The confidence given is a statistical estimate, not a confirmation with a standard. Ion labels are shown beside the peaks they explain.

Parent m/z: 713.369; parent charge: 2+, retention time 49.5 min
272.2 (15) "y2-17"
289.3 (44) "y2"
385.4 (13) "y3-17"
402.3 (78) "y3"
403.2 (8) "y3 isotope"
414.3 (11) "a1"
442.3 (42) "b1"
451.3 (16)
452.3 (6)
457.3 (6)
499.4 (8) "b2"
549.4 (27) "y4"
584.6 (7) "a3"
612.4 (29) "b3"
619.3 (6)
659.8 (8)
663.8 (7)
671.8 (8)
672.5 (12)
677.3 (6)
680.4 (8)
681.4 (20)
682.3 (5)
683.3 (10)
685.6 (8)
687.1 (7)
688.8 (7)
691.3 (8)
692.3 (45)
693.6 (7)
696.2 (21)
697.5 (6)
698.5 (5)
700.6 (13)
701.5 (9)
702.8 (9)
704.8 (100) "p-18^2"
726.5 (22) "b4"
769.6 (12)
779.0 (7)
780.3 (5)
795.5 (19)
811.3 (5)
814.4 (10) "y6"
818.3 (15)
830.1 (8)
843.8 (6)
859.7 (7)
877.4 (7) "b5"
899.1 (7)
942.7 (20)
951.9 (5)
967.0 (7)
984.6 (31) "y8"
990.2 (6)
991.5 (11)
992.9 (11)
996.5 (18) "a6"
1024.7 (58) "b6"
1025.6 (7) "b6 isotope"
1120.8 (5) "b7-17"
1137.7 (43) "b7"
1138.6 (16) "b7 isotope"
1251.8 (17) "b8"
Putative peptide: [+304.2071]-HGINC[+47.9847]FINR - 0.90
Share of listed intensity explained: 60%; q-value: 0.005; Protein match: T-complex protein 1 subunit beta (CCT2, P78371); Location: 285-293; Measured neutral mass: 1424.723 Da; Order taken from the database: none

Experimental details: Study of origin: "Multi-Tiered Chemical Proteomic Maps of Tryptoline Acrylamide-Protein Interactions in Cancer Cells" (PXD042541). Sample organism: Homo sapiens. Experimental condition: strain: Ramos; material: cells. Protein cleavage by trypsin. Fragmentation was done with CID. Fragment tolerance: 0.5 m/z.